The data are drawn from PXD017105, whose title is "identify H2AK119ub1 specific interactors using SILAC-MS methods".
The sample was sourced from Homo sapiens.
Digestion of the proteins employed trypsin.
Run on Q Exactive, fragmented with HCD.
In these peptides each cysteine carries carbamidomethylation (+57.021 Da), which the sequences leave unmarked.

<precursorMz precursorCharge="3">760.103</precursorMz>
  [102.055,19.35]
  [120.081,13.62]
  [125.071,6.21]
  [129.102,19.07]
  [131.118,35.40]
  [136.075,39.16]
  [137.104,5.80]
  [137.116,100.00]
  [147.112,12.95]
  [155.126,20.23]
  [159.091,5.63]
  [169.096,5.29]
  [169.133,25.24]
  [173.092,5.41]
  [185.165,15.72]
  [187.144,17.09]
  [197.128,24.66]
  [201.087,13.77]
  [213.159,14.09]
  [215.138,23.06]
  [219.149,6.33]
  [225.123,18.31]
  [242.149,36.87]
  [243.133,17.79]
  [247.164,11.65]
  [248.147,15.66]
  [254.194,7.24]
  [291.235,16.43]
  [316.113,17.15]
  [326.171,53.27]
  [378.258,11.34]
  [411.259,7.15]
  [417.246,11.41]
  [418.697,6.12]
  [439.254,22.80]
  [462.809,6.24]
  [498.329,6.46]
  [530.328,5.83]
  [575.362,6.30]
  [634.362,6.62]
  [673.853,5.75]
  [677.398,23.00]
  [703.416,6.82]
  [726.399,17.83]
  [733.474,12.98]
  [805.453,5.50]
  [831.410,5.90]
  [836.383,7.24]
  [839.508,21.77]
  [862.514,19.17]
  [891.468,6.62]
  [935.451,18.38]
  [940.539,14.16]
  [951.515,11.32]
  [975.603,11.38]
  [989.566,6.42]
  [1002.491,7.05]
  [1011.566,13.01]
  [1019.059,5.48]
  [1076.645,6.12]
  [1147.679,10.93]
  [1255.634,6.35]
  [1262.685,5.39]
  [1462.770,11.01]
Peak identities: imm E = 102.055, y1-H2O+ = 137.116, y1+ = 155.126, y3-NH3++ = 187.144, b2-NH3+ = 225.123, b2+ = 242.149, y2+ = 291.235, int(AED) = 316.113, int(PVE) = 326.171, b3+ = 378.258, int(PVEI) = 439.254, b6+ = 703.416, y6+ = 733.474, y7+ = 862.514, y8+ = 975.603, y18++ = 1019.059, y9+ = 1076.645, y10+ = 1147.679, y11+ = 1262.685, y13+ = 1462.770
Sequence: LQK[+8.0142]PVEIAEDATLEETLVK[+8.0142]K[+8.0142]
Match confidence: 99%
Formula: C82[13C]18H172N18[15N]6O34; Monoisotopic mass: 2277.2894 Da; Bond coverage: 12 of 19; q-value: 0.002; Organism: Homo sapiens; Order not fixed by the main ion series: L1-Q2, P4-E6, A8-E9, E15-V18